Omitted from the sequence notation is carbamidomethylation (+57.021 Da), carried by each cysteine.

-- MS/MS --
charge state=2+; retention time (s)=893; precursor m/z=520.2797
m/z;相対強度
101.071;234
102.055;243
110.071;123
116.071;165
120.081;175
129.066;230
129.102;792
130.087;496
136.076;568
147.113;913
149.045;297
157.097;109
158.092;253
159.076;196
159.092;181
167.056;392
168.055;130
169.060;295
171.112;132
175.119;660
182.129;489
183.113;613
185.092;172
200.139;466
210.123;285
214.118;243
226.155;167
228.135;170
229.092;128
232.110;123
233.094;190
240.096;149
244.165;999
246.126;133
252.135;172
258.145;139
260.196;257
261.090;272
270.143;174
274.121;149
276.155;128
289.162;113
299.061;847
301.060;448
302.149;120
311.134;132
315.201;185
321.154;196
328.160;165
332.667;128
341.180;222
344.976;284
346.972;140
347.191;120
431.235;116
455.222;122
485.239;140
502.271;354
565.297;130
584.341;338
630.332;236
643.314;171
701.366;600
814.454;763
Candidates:
1. GAVNNPTAAPK (prob. 99%)
Molecular formula: C44H74N14O15
Precursor error: -0.9 ppm
Explained intensity: 33%
Protein: LD35087p (Acbp8, Q9VWD5)
Residues: 415-425
Organism: Drosophila melanogaster
Neutral mass: 1038.545 Da
Order not shown by the fragments: G1-A2, P6-A8
Fragment annotation: 101.071 a2, 129.066 b2, 129.102 y1-H2O, 130.087 y1-NH3, 147.113 y1, 200.139 a3, 210.123 b3-H2O, 226.155 y2-H2O, 228.135 b3, 244.165 y2, 252.135 internal PTA-H2O, 270.143 internal PTA, 315.201 y3, 328.160 internal VNN, 341.180 y7-NH3^2+, 584.341 y6

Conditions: The sample was sourced from Drosophila melanogaster. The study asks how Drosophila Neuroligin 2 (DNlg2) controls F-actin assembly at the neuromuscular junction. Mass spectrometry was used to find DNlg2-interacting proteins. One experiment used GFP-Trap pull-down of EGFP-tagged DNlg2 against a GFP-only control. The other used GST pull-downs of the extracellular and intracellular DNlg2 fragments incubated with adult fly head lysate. Sample conditions: extract: affinity pull-down. Cleaved with trypsin. Instrument = Q Exactive; fragmentation = HCD.